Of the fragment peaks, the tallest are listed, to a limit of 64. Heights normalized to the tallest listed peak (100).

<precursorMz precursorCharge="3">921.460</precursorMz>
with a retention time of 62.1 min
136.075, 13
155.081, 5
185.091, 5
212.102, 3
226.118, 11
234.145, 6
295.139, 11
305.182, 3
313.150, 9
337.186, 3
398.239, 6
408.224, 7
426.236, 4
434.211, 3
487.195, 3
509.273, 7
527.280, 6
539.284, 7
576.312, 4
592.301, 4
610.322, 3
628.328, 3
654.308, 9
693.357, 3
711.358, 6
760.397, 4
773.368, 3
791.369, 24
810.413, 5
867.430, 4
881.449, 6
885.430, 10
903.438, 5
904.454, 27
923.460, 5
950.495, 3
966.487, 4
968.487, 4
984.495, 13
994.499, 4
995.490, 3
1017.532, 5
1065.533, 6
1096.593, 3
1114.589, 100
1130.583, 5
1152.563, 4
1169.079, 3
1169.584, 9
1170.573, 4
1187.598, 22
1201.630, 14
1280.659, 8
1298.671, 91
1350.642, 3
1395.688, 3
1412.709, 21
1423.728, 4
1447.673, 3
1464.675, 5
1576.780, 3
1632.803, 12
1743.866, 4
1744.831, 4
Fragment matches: 234.145 is y2 +SK, 305.182 is y3 +A, 539.284 is y5 +YA, 654.308 is y6 +D, 791.369 is y7 +H, 904.454 is y8 +L, 1017.532 is y9 +I, 509.273 is y9++, 1114.589 is y10 +P, 1201.630 is y11 +S, 1298.671 is y12 +P, 1412.709 is y13 +N, 1632.803 is y15 +GY, 1169.079 is y22++, 155.081 is b2 +PG, 226.118 is b3 +A, 313.150 is b4 +S, 426.236 is b5 +I, 527.280 is b6 +T, 628.328 is b7 +T, 903.438 is b10 +TSS, 1130.583 is b12 +VQ, 1187.598 is b13 +G, 1350.642 is b14 +Y, 1464.675 is b15 +N, 773.368 is y7-H2O, 1096.593 is y10-H2O, 592.301 is y11-H2O++, 1280.659 is y12-H2O, 1395.688 is y13-NH3, 1743.866 is y16-NH3, 295.139 is b4-H2O, 408.224 is b5-H2O, 610.322 is b7-H2O, 711.358 is b8-H2O, 885.430 is b10-H2O, 984.495 is b11-H2O, 1169.584 is b13-H2O, 1170.573 is b13-NH3, 1447.673 is b15-NH3, 398.239 is a5, 185.091 is PS internal, 212.102 is NP internal, 487.195 is HDYA internal, 576.312 is PILHD internal, 136.075 is Y immonium
Shortlist:
1. PGASITTTSSVQGYNPSPILHDYAASK, 0.99
Modified residues: none
Molecular formula: C121H188N32O42
Calculated mass: 2761.3559 Da
Share of listed intensity explained: 88%
Cleavages seen: 20 of 26
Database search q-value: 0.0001
Precursor neutral mass: 2761.358 Da
Order taken from the database: P1-G2, T8-S10, V11-Q12, Y23-A24, S26-K27

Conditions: The biological material was derived from Staphylococcus aureus. The peptides result from digestion with trypsin. The instrument used was Orbitrap Fusion Lumos.